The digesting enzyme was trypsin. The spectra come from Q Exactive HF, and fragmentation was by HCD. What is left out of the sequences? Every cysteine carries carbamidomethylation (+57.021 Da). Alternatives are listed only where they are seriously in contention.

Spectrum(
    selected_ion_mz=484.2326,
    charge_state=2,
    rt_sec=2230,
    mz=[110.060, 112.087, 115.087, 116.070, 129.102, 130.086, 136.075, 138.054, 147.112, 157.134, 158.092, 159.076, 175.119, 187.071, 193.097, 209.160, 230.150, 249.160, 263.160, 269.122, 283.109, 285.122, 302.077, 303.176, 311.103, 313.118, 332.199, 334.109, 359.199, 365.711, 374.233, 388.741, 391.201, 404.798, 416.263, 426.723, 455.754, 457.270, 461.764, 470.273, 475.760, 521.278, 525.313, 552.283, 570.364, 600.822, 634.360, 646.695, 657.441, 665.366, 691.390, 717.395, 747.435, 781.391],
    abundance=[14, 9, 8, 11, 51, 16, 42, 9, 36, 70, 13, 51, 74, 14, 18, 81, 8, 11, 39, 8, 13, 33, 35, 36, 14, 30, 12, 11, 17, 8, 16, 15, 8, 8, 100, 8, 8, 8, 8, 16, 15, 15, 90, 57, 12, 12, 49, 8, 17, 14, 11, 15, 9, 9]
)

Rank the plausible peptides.
DAM[Oxidation]IM[Oxidation]NLK [near certain]

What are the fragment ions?
129.102	y1-H2O
130.086	y1-NH3
147.112	y1
159.076	a2
187.071	b2
334.109	b3
359.199	y6-CH4SO^2
374.233	y3
391.201	y6^2
426.723	y7^2
521.278	y4
570.364	y5-CH4SO
634.360	y5
717.395	y6-CH4SO
781.391	y6

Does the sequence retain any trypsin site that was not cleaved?
None present.

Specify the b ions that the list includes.
b2 and b3.

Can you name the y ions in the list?
y1, y3, y4, y5, y6 and y7.

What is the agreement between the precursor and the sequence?
Computed m/z 484.2330, giving -0.8 ppm error.